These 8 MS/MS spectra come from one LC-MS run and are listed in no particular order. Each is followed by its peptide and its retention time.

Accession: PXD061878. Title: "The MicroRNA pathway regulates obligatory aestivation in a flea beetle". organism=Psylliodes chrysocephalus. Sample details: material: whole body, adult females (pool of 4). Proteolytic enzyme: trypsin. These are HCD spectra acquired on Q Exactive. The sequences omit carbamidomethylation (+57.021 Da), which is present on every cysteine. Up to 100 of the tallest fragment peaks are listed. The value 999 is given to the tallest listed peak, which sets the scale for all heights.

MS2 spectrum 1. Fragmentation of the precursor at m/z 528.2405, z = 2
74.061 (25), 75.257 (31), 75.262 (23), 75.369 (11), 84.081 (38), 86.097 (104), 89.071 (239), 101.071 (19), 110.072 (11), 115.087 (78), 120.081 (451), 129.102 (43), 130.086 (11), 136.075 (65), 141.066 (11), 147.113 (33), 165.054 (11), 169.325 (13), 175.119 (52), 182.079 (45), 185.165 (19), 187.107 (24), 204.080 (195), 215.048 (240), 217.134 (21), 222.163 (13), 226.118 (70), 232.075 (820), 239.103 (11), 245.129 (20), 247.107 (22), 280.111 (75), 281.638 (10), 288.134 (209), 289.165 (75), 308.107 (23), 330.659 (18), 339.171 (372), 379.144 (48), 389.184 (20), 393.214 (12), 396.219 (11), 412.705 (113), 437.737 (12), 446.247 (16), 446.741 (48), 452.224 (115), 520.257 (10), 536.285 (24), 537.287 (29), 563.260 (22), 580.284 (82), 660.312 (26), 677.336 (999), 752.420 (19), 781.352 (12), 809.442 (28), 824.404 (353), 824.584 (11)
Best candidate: ACFPQYGGR
Estimated confidence: almost certain, 99%
Annotation: 175.119 [y1] | 289.165 [y3] | 452.224 [y4] | 580.284 [y5] | 677.336 [y6] | 339.171 [y6++] | 824.404 [y7] | 412.705 [y7++] | 232.075 [b2] | 379.144 [b3] | 563.260 [y5-NH3] | 660.312 [y6-NH3] | 330.659 [y6-NH3++] | 204.080 [a2] | 217.134 [int FP-CO] | 226.118 [int PQ] | 245.129 [int FP] | 280.111 [int CF-CO] | 308.107 [int CF] | 389.184 [int PQY] | 101.071 [Q immonium] | 120.081 [F immonium] | 136.075 [Y immonium]
Recorded at 22.8 min

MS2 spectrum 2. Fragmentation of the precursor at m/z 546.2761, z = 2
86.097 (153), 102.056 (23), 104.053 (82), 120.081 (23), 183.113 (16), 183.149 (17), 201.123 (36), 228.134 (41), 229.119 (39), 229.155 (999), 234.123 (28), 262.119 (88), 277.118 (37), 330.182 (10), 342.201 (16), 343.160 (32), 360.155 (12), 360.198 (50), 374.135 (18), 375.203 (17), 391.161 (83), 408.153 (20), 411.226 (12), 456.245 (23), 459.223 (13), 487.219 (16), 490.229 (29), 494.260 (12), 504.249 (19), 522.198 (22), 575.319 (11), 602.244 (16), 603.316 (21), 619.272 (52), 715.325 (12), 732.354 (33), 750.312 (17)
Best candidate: LDINFEMPL
Estimated confidence: almost certain, 99%
Annotation: 229.155 [y2] | 360.198 [y3] | 229.119 [b2] | 342.201 [b3] | 456.245 [b4] | 603.316 [b5] | 732.354 [b6] | 715.325 [b6-NH3] | 201.123 [a2] | 575.319 [a5] | 228.134 [int IN] | 234.123 [int NF-CO] | 262.119 [int NF] | 277.118 [int FE] | 343.160 [int DIN] | 375.203 [int INF] | 391.161 [int NFE] | 490.229 [int DINF] | 504.249 [int INFE] | 522.198 [int NFEM] | 86.097 [L/I immonium] | 102.056 [E immonium] | 104.053 [M immonium] | 120.081 [F immonium]
Recorded at 85.3 min

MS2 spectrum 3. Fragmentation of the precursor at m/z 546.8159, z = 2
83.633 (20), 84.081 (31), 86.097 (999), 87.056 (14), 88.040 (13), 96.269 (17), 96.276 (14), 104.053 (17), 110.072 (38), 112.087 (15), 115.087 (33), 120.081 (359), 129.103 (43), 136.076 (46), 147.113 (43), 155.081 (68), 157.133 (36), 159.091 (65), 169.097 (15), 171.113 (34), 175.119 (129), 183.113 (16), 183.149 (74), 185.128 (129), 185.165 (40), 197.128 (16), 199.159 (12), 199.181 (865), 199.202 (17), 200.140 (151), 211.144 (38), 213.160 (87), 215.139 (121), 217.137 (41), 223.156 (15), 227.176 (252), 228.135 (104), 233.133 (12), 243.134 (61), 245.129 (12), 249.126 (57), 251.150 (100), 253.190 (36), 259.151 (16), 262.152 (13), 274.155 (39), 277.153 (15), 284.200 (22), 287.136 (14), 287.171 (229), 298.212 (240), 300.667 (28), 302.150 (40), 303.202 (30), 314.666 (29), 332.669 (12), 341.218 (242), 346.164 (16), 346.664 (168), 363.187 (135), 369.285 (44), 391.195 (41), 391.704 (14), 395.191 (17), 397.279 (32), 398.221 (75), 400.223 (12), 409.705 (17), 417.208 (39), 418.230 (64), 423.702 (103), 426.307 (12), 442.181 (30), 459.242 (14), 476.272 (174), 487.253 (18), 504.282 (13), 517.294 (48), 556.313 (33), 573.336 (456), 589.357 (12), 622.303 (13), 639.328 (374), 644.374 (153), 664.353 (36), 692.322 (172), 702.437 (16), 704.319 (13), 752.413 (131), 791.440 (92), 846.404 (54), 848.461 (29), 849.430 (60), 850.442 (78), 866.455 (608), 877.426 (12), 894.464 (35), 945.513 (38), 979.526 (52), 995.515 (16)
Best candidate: LINIYLGMR
Estimated confidence: almost certain, 99%
Annotation: 175.119 [y1] | 639.328 [y5] | 752.413 [y6] | 866.455 [y7] | 227.176 [b2] | 341.218 [b3] | 459.242 [y4-NH3] | 622.303 [y5-NH3] | 849.430 [y7-NH3] | 199.181 [a2] | 171.113 [int LG] | 200.140 [int IN-CO] | 228.135 [int IN] | 277.153 [int IY] | 391.195 [int NIY] | 504.282 [int INIY] | 86.097 [L/I immonium] | 87.056 [N immonium] | 104.053 [M immonium] | 112.087 [R-NH3 immonium] | 136.076 [Y immonium]
Recorded at 53.9 min

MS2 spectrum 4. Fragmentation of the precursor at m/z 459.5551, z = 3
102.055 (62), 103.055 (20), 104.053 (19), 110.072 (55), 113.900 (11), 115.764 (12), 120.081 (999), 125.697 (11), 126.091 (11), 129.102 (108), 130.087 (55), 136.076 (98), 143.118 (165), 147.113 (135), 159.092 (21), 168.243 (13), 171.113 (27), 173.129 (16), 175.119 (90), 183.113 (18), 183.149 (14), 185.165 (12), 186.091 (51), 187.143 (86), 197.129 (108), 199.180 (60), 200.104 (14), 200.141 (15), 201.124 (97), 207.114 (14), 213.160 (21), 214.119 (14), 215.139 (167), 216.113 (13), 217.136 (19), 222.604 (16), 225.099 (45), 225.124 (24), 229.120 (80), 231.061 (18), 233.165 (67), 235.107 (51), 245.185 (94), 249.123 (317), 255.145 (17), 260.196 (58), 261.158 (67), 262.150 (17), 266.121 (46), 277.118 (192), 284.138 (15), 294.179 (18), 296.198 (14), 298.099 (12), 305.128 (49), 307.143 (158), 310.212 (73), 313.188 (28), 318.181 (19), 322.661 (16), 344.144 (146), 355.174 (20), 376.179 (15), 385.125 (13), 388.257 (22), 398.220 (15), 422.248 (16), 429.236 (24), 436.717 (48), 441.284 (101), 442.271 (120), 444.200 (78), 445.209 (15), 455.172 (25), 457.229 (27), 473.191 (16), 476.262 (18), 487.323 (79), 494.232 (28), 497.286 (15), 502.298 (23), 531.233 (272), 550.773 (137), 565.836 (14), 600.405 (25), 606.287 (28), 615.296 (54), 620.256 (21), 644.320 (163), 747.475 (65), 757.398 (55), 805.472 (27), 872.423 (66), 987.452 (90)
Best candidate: FELDDLLSHCK
Estimated confidence: almost certain, 99%
Annotation: 147.113 [y1] | 307.143 [y2] | 444.200 [y3] | 222.604 [y3++] | 531.233 [y4] | 266.121 [y4++] | 644.320 [y5] | 322.661 [y5++] | 757.398 [y6] | 872.423 [y7] | 436.717 [y7++] | 987.452 [y8] | 494.232 [y8++] | 550.773 [y9++] | 615.296 [y10++] | 277.118 [b2] | 620.256 [b5] | 129.102 [y1-H2O] | 130.087 [y1-NH3] | 606.287 [y10-H2O++] | 249.123 [a2] | 173.129 [int LS-CO] | 183.113 [int LS-H2O] | 201.124 [int LS] | 225.099 [int SH] | 229.120 [int LD] | 231.061 [int DD] | 298.099 [int HC] | 344.144 [int LDD] | 385.125 [int SHC] | 429.236 [int DLLS] | 457.229 [int LDDL] | 473.191 [int ELDD] | 102.055 [E immonium] | 110.072 [H immonium] | 120.081 [F immonium]
Recorded at 52.0 min

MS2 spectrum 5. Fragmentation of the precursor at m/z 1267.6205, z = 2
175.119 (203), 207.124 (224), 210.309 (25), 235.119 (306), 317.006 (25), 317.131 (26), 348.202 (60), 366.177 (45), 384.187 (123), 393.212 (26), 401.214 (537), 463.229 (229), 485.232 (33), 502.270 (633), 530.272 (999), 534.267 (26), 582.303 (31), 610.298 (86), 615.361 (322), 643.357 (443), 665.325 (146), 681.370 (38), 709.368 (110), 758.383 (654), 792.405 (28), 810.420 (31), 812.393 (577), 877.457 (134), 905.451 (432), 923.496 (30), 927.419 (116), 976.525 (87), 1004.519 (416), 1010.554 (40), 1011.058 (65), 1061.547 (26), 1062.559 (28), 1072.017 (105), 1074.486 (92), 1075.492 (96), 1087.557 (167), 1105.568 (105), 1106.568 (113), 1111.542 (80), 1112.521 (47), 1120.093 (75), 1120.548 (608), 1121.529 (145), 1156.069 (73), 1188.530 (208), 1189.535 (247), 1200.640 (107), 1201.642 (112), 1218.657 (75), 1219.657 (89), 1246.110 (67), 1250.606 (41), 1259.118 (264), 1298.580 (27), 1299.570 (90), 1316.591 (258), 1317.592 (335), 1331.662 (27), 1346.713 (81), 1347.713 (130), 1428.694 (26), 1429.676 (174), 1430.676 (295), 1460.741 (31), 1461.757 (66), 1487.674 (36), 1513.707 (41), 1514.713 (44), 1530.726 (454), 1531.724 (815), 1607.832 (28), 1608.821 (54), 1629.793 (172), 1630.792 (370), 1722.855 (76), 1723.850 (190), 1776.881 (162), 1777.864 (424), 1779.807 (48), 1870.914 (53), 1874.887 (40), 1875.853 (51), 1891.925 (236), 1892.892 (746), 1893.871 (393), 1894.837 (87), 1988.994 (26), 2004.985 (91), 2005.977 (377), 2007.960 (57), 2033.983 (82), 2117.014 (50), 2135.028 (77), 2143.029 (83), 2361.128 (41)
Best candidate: (-17.03)-QLAPHLDFVTLQNFDFYTPER
Estimated confidence: almost certain, 99%
Annotation: 175.119 [y1] | 401.214 [y3] | 665.325 [y5] | 812.393 [y6] | 927.419 [y7] | 1074.486 [y8] | 1188.530 [y9] | 1316.591 [y10] | 1429.676 [y11] | 1530.726 [y12] | 1629.793 [y13] | 2004.985 [y16] | 393.212 [b4] | 530.272 [b5] | 643.357 [b6] | 758.383 [b7] | 905.451 [b8] | 1004.519 [b9] | 1105.568 [b10] | 1218.657 [b11] | 1346.713 [b12] | 1460.741 [b13] | 1607.832 [b14] | 1722.855 [b15] | 384.187 [y3-NH3] | 485.232 [y4-NH3] | 1298.580 [y10-H2O] | 1299.570 [y10-NH3] | 1513.707 [y12-NH3] | 1111.542 [y18-NH3++] | 1087.557 [b10-H2O] | 1200.640 [b11-H2O] | 2117.014 [b18-NH3] | 615.361 [a6] | 877.457 [a8] | 976.525 [a9] | 1259.118 [parent-NH3++] | 207.124 [int PH-CO] | 235.119 [int PH] | 348.202 [int PHL] | 366.177 [int HLD] | 463.229 [int PHLD] | 610.298 [int PHLDF] | 709.368 [int PHLDFV] | 1075.492 [y8 isotope] | 1106.568 [b10 isotope] | 1189.535 [y9 isotope] | 1201.642 [b11-H2O isotope] | 1219.657 [b11 isotope] | 1317.592 [y10 isotope] | 1347.713 [b12 isotope] | 1430.676 [y11 isotope] | 1514.713 [y12-NH3 isotope] | 1531.724 [y12 isotope]
Recorded at 86.0 min

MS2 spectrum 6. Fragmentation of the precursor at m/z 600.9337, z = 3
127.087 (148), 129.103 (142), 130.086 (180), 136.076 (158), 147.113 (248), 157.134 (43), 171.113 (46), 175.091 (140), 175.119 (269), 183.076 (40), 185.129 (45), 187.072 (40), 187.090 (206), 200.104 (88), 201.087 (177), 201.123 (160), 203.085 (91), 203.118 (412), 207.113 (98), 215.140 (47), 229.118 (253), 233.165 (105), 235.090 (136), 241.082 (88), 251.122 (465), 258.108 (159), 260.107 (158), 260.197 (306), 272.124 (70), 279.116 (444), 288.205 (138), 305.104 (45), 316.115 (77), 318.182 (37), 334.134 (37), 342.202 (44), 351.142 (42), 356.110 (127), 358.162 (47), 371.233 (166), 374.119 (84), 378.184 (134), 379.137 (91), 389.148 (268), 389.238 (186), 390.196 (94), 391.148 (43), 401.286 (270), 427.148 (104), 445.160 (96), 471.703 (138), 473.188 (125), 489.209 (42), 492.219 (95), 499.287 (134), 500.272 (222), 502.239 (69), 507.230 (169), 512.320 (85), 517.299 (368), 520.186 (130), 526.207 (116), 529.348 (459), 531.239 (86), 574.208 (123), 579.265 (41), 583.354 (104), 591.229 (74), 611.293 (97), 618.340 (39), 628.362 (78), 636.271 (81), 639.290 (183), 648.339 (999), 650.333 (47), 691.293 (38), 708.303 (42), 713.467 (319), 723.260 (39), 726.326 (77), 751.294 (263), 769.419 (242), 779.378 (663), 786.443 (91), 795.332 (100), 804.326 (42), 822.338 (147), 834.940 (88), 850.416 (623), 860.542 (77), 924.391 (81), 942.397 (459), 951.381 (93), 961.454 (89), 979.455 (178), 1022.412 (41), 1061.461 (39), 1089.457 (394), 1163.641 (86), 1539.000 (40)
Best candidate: FMVEEDAEAMMQELK
Estimated confidence: almost certain, 99%
Annotation: 147.113 [y1] | 260.197 [y2] | 389.238 [y3] | 517.299 [y4] | 648.339 [y5] | 779.378 [y6] | 390.196 [y6++] | 850.416 [y7] | 979.455 [y8] | 279.116 [b2] | 378.184 [b3] | 507.230 [b4] | 636.271 [b5] | 751.294 [b6] | 822.338 [b7] | 951.381 [b8] | 1022.412 [b9] | 129.103 [y1-H2O] | 130.086 [y1-NH3] | 371.233 [y3-H2O] | 499.287 [y4-H2O] | 500.272 [y4-NH3] | 961.454 [y8-H2O] | 804.326 [b7-H2O] | 251.122 [a2] | 175.091 [int AM-CO] | 183.076 [int AE-H2O] | 187.072 [int DA] | 201.087 [int AE] | 201.123 [int VE-CO] | 203.085 [int AM] | 229.118 [int VE] | 258.108 [int QE] | 260.107 [int MQ] | 272.124 [int AEA] | 316.115 [int EDA] | 356.110 [int EED-H2O] | 358.162 [int VEE] | 374.119 [int EED] | 389.148 [int MQE] | 391.148 [int MMQ] | 445.160 [int EEDA] | 473.188 [int VEED] | 520.186 [int MMQE]
Recorded at 71.3 min

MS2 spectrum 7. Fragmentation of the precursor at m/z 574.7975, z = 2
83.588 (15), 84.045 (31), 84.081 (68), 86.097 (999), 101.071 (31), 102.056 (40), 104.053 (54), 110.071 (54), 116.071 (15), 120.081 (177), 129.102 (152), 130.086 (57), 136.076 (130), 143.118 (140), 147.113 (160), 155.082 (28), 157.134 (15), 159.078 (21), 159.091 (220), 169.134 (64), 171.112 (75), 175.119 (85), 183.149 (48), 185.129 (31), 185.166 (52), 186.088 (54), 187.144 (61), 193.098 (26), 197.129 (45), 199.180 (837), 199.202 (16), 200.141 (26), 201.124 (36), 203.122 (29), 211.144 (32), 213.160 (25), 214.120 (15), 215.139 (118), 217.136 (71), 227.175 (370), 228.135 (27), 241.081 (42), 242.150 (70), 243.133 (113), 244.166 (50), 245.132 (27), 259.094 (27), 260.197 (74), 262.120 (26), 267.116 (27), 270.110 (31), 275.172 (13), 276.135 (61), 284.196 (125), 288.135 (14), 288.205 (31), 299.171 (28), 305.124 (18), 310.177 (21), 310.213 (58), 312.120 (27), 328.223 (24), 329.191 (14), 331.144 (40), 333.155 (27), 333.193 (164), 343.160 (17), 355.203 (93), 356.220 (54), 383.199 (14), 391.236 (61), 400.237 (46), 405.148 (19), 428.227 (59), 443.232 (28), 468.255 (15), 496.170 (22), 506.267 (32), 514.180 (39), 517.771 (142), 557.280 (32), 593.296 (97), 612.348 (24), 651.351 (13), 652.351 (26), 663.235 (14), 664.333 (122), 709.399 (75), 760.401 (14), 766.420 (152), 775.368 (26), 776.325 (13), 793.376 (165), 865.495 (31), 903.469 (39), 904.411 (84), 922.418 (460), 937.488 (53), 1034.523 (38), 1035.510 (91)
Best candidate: LLEEASDMLK
Estimated confidence: almost certain, 99%
Annotation: 147.113 [y1] | 260.197 [y2] | 391.236 [y3] | 506.267 [y4] | 593.296 [y5] | 664.333 [y6] | 793.376 [y7] | 922.418 [y8] | 1035.510 [y9] | 227.175 [b2] | 356.220 [b3] | 129.102 [y1-H2O] | 130.086 [y1-NH3] | 775.368 [y7-H2O] | 904.411 [y8-H2O] | 199.180 [a2] | 328.223 [a3] | 159.078 [int AS] | 215.139 [int LE-CO] | 217.136 [int ML-CO] | 241.081 [int EE-H2O] | 243.133 [int LE] | 245.132 [int ML] | 259.094 [int EE] | 84.045 [E-H2O immonium] | 84.081 [K-NH3 immonium] | 86.097 [L/I immonium] | 102.056 [E immonium] | 104.053 [M immonium]
Recorded at 43.2 min

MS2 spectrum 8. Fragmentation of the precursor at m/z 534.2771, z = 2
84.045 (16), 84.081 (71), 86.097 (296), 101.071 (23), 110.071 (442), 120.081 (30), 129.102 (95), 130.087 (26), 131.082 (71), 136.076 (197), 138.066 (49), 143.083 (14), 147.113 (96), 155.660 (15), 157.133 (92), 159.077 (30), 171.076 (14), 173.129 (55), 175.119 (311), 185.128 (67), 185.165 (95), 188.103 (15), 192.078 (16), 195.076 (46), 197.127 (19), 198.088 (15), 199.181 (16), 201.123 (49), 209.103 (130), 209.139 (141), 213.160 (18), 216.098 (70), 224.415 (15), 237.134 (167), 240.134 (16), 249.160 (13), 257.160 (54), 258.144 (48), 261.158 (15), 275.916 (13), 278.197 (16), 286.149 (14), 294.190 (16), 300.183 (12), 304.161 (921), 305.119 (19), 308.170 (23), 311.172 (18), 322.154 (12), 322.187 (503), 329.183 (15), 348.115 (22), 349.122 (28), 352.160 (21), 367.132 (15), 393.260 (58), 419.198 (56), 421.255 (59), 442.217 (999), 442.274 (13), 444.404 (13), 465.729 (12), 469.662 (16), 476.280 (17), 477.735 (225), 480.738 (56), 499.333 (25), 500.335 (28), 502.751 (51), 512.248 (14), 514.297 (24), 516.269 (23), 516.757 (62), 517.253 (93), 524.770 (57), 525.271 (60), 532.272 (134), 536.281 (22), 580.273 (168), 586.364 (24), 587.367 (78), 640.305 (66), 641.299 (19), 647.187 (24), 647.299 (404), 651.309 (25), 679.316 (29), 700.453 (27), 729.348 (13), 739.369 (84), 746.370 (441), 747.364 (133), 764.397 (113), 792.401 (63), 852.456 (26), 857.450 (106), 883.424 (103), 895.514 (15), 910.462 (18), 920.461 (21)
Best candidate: LAHVDLDER
Estimated confidence: almost certain, 99%
Annotation: 175.119 [y1] | 304.161 [y2] | 532.272 [y4] | 647.299 [y5] | 746.370 [y6] | 883.424 [y7] | 442.217 [y7++] | 477.735 [y8++] | 185.128 [b2] | 322.187 [b3] | 421.255 [b4] | 536.281 [b5] | 764.397 [b7] | 286.149 [y2-H2O] | 157.133 [a2] | 294.190 [a3] | 393.260 [a4] | 525.271 [parent-H2O++] | 209.103 [int AH] | 209.139 [int HV-CO] | 237.134 [int HV] | 308.170 [int AHV] | 352.160 [int HVD] | 84.045 [E-H2O immonium] | 86.097 [L/I immonium] | 110.071 [H immonium]
Recorded at 19.7 min